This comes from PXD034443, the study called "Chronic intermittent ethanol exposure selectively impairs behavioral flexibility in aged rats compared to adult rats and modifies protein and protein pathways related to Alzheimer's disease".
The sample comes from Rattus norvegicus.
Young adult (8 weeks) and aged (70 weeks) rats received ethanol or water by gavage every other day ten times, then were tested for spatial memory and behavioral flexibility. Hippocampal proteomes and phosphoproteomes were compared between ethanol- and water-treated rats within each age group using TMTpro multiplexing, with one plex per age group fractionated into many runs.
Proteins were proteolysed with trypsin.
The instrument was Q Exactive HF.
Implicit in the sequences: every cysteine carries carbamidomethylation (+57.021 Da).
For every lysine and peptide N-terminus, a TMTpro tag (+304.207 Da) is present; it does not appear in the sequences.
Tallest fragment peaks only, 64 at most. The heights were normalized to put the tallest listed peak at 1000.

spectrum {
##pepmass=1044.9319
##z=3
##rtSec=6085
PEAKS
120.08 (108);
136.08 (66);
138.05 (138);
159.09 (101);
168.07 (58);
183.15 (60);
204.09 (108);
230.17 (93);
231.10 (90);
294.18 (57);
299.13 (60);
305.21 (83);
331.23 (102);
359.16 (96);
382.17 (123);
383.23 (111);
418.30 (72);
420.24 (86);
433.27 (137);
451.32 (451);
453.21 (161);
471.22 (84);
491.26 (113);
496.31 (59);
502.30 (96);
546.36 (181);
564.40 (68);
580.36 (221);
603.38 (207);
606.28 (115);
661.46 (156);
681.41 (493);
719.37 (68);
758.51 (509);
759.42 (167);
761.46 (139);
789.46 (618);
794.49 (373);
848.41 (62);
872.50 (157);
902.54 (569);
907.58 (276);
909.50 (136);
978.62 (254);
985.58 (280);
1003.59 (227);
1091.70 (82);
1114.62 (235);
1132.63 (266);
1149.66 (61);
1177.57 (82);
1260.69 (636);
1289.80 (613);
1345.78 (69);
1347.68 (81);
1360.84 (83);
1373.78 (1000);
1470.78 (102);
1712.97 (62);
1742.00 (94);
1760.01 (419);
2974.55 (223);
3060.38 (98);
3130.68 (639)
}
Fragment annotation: 159.09 is imm(W); 231.10 is int(TE); 299.13 is int(PSGG); 305.21 is whole tag; 359.16 is int(TEQ); 383.23 is int(APTL); 433.27 is b1; 451.32 is y1; 471.22 is int(PSGGTA); 496.31 is int(PTLAL); 546.36 is b2; 580.36 is y2; 603.38 is b3; 681.41 is y3; 761.46 is a4; 789.46 is b4; 794.49 is y4; 902.54 is b5; 907.58 is y5; 978.62 is y6; 985.58 is b6-H2O; 1003.59 is b6; 1091.70 is y7; 1114.62 is b7-H2O; 1132.63 is b7; 1260.69 is b8; 1289.80 is y9; 1345.78 is a9; 1360.84 is y10; 1373.78 is b9; 1742.00 is y15-H2O; 1760.01 is y15
Proposed sequence: QIGWLTEQLPSGGTAPTLALLTEK
Confidence: secure, 99%
Mods: only the fixed ones; Chemical formula: C130[13C]14H236N30[15N]4O42; Calculated mass: 3131.7727 Da; Error: +0.4 ppm; Bonds covered: 18 of 23; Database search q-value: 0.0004; Organism: Rattus norvegicus; Precursor neutral mass: 3131.774 Da